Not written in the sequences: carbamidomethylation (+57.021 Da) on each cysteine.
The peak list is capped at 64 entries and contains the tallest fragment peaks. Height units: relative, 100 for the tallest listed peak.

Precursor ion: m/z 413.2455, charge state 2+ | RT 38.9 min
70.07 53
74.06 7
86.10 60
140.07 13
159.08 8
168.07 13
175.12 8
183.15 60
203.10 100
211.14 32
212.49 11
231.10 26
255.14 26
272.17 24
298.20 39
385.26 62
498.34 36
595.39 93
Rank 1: TEPILPR
Certainty: very strong, 99%
Formula: C37H64N10O11 | Matched intensity: 93% | Bonds covered: 5 of 6 | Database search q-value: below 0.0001
Peak annotations: 203.10 a2 | 595.39 y5 | 385.26 y3 | 86.10 Imm-L/I | 183.15 int PI-28 | 70.07 Imm-P | 298.20 y5^2 | 498.34 y4 | 211.14 int PI | 255.14 y2-17 | 231.10 b2 | 272.17 y2 | 175.12 y1 | 74.06 a1

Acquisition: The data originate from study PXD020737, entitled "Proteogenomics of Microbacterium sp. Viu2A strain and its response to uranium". Sample origin: Microbacterium sp. Shotgun proteomics of the bacterium Microbacterium sp. Viu2A exposed to 10 µM uranyl nitrate versus an unexposed control. Cells were sampled 30 min, 4 h and 24 h after exposure, and proteins were identified against a database derived from the strain's complete genome. Sample details: strain: Viu2A. The digestion used trypsin. Spectra from Q Exactive HF.